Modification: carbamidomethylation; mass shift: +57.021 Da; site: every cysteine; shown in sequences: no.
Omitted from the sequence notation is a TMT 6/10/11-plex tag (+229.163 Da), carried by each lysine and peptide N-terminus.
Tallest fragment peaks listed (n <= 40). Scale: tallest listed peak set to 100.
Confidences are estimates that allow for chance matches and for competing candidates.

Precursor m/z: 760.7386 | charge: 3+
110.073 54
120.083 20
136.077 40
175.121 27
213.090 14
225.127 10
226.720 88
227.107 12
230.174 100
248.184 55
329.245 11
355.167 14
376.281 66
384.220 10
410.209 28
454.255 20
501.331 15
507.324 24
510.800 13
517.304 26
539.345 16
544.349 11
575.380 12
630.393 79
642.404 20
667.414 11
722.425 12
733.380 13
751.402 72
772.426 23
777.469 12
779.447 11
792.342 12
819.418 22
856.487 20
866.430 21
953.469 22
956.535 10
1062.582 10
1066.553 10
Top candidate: TWLPEQTEISDEDMK (almost certain)
Formula: C94[13C]8H160N20[15N]2O34S
Error: +23.8 ppm
Neutral mass: 2279.194 Da
Annotated peaks: 376.281 y1, 507.324 y2, 751.402 y4, 866.430 y5, 953.469 y6, 1066.553 y7, 517.304 b2, 630.393 b3, 856.487 b5, 733.380 y4-18, 355.167 internal PEQ, 230.174 tag ion

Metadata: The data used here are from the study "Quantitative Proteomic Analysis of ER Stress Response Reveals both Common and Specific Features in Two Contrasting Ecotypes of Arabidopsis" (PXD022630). The origin of the sample is Arabidopsis thaliana. The digesting enzyme was trypsin. Acquisition: HCD on Q Exactive.